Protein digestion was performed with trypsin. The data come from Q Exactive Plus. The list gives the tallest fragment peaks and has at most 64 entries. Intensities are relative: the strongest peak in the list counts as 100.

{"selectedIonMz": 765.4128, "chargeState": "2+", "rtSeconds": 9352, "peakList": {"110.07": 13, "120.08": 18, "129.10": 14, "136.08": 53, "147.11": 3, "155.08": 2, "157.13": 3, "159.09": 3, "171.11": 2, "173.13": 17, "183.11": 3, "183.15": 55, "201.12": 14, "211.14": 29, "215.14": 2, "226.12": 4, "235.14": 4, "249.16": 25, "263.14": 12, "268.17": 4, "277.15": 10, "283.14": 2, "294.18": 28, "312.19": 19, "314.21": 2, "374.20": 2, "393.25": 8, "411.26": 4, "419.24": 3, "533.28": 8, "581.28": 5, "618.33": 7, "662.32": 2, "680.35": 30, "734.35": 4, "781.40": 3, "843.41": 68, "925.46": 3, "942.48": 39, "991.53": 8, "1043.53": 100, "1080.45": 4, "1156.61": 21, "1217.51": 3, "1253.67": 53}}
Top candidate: LYPLTVYFNRPF (99%)
Mods: none | Elemental formula: C77H108N16O17 | Theoretical neutral mass: 1528.8078 Da | Precursor error: +2.1 ppm | Bond coverage: 9 of 11 | Order taken from the database: L1-Y2, P11-F12
What each peak is: immonium F = 120.08 | immonium Y = 136.08 | int TV-CO = 173.13 | int TV-H2O = 183.11 | int PL-CO = 183.15 | int TV = 201.12 | int PL = 211.14 | int LT = 215.14 | a2 = 249.16 | y2 = 263.14 | b2 = 277.15 | int PLT-H2O = 294.18 | int PLT = 312.19 | int LTV = 314.21 | b3 = 374.20 | int PLTV = 411.26 | y3 = 419.24 | y4 = 533.28 | int YFNR = 581.28 | y10-H2O(2+) = 618.33 | y5 = 680.35 | y6 = 843.41 | y7-NH3 = 925.46 | y7 = 942.48 | y8 = 1043.53 | y9 = 1156.61 | y10 = 1253.67